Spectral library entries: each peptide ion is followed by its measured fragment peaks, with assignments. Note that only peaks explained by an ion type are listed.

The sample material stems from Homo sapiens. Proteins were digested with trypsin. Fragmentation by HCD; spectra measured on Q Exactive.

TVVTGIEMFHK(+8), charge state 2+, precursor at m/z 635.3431
110.072 166 <Imm-H>; 120.081 151 <Imm-F>; 137.117 47 <y1-H2O>; 155.127 96 <y1>; 171.113 40 <internal-GI>; 173.129 1000 <a2>;
201.124 729 <b2>; 274.177 69 <y2-H2O>; 285.134 45 <internal-FH>; 292.186 196 <y2>; 300.193 58 <b3>; 435.228 33 <y7 2+>;
439.254 103 <y3>; 485.748 82 <y8 2+>; 570.295 59 <y4>; 681.333 56 <y5-H2O>; 699.335 89 <y5>; 869.451 218 <y7>;
970.495 284 <y8>; 1069.561 269 <y9>
Conf.: 99%

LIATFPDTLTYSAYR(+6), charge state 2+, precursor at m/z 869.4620
120.081 217 <Imm-F>; 136.076 22 <Imm-Y>; 155.082 22 <internal-AT-H2O>; 157.134 25 <internal-IA-CO>; 173.093 42 <internal-AT>; 181.139 44 <y1>;
185.129 46 <internal-IA>; 199.181 393 <a2>; 213.087 46 <internal-PD>; 221.130 53 <internal-TF-CO>; 227.176 322 <b2>; 249.124 27 <internal-TF>;
268.167 93 <internal-IAT-H2O>; 286.175 37 <internal-IAT>; 298.212 102 <b3>; 302.150 106 <internal-ATF-H2O>; 314.134 29 <internal-PDT>; 320.160 41 <internal-ATF>;
344.198 61 <y2>; 381.250 150 <b4-H2O>; 399.262 72 <b4>; 415.235 75 <y3>; 433.245 40 <internal-IATF>; 502.273 39 <y4>;
528.317 29 <b5-H2O>; 546.325 19 <b5>; 587.795 34 <y10-H2O 2+>; 596.801 108 <y10 2+>; 665.333 40 <y5>; 670.332 54 <y11 2+>;
749.364 20 <y6-NH3>; 766.387 89 <y6>; 879.468 59 <y7>; 980.516 156 <y8>; 1095.548 77 <y9>; 1174.569 44 <y10-H2O>;
1192.596 1000 <y10>; 1339.664 206 <y11>; 1440.719 119 <y12>; 1493.712 25 <y13-H2O>; 1511.753 162 <y13>
Conf.: 99%

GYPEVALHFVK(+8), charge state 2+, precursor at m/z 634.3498
110.072 119 <Imm-H>; 120.081 237 <Imm-F>; 136.076 427 <Imm-Y>; 137.117 83 <y1-H2O>; 155.128 291 <y1>; 193.098 819 <a2>;
199.108 410 <internal-PE-CO>; 219.149 74 <internal-FV-CO>; 221.092 81 <b2>; 227.103 678 <internal-PE>; 247.144 60 <internal-FV>; 251.151 32 <internal-LH>;
254.196 101 <y2>; 285.134 83 <internal-HF>; 322.187 61 <internal-ALH>; 326.172 177 <internal-PEV>; 384.204 39 <internal-HFV>; 397.208 82 <internal-PEVA>;
401.265 152 <y3>; 421.257 36 <internal-VALH>; 469.254 102 <internal-ALHF>; 475.782 37 <y8 2+>; 510.291 97 <internal-PEVAL>; 524.308 1000 <y9 2+>;
538.323 229 <y4>; 546.249 28 <b5>; 647.350 154 <internal-PEVALH>; 651.402 118 <y5>; 722.443 313 <y6>; 821.515 529 <y7>;
950.553 282 <y8>; 1047.609 411 <y9>
Conf.: 99%

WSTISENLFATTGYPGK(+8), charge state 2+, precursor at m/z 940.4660
120.081 91 <Imm-F>; 136.076 140 <Imm-Y>; 137.116 52 <y1-H2O>; 155.127 126 <y1>; 159.092 379 <Imm-W>; 173.092 62 <internal-AT>;
173.129 280 <internal-IS-CO>; 201.124 126 <internal-IS>; 212.149 151 <y2>; 233.128 107 <internal-YP-CO>; 246.125 50 <a2>; 256.109 149 <b2-H2O>;
261.123 96 <internal-YP>; 274.119 104 <b2>; 284.160 70 <internal-STI-H2O>; 302.172 48 <internal-STI>; 309.202 1000 <y3>; 331.124 51 <internal-SEN>;
357.155 534 <b3-H2O>; 375.165 144 <b3>; 444.207 48 <internal-ISEN>; 470.236 78 <b4-H2O>; 472.266 73 <y4>; 529.286 161 <y5>;
630.332 158 <y6>; 731.378 177 <y7>; 802.417 230 <y8>; 949.490 206 <y9>; 1062.557 78 <y10>; 1176.599 117 <y11>;
1305.638 86 <y12>; 1392.686 353 <y13>; 1505.758 54 <y14>
Conf.: 99%

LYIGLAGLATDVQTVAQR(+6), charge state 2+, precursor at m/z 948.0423
101.071 116 <Imm-Q>; 136.076 375 <Imm-Y>; 171.113 123 <internal-IG>; 181.140 188 <y1>; 185.129 90 <internal-LA>; 201.123 131 <internal-TV>;
242.150 189 <internal-GLA>; 249.161 538 <a2>; 277.155 650 <b2>; 284.197 331 <internal-IGL>; 299.173 81 <internal-VAQ>; 309.198 84 <y2>;
334.177 229 <internal-YIG>; 355.235 134 <internal-IGLA>; 380.235 331 <y3>; 419.265 140 <a4>; 447.261 323 <b4>; 580.355 145 <y5>;
688.405 120 <b7>; 708.412 165 <y6>; 807.481 392 <y7>; 922.509 225 <y8>; 1023.556 561 <y9>; 1094.591 904 <y10>;
1207.673 270 <y11>; 1264.700 1000 <y12>; 1335.735 782 <y13>; 1505.847 251 <y15>; 1506.846 279 <y15 M+1>
Conf.: 99%

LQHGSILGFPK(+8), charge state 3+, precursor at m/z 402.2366
101.072 21 <Imm-Q>; 110.072 117 <Imm-H>; 120.081 190 <Imm-F>; 137.117 133 <y1-H2O>; 143.118 239 <internal-LG-CO>; 155.127 139 <y1>;
171.113 56 <internal-LG>; 195.087 48 <internal-HG>; 234.170 171 <y2-H2O>; 242.151 29 <b2>; 252.180 1000 <y2>; 264.109 62 <internal-HGS-H2O>;
282.121 79 <internal-HGS>; 285.181 30 <y5 2+>; 379.209 40 <b3>; 395.205 36 <internal-HGSI>; 399.249 69 <y3>; 436.232 21 <b4>;
456.270 375 <y4>; 495.268 36 <a5>; 505.253 114 <b5-H2O>; 523.263 198 <b5>; 537.301 26 <y10-H2O 2+>; 569.354 181 <y5>;
608.351 41 <a6>; 618.336 121 <b6-H2O>; 636.346 123 <b6>
Conf.: 99%